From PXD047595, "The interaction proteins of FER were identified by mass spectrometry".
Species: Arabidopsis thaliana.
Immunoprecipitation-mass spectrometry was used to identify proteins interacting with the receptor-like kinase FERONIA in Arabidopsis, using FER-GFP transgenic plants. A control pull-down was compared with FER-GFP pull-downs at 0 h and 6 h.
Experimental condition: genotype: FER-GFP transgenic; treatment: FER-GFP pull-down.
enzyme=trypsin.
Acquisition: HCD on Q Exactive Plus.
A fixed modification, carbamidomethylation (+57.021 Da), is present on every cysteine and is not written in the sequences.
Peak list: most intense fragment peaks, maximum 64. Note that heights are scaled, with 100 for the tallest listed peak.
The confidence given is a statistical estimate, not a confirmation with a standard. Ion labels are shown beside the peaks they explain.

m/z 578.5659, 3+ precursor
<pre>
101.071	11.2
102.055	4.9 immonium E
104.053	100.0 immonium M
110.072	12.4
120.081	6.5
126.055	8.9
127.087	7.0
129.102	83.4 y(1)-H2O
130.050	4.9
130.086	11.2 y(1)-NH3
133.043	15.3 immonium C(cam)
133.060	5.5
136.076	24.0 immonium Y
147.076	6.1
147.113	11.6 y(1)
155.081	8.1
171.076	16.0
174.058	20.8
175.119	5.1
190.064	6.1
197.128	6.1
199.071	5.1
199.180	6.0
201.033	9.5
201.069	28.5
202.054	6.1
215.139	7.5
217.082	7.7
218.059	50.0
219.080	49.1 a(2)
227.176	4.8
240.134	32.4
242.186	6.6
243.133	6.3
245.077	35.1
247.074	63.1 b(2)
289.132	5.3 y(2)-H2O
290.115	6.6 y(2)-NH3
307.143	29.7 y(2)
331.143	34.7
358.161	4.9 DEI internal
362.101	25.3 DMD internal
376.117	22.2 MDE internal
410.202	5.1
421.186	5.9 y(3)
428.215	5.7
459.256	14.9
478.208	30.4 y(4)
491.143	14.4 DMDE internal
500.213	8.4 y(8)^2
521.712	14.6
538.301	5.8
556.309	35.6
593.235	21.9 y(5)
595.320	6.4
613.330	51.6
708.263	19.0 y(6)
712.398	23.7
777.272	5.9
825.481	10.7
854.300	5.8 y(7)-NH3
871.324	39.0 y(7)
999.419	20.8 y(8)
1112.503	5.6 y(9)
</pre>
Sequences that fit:
1) MDMDEIKYDDGNCK (high)
Mods: only the fixed ones
Calculated mass: 1732.6743 Da
Intensity explained: 54%
Termini: one end was not made by the enzyme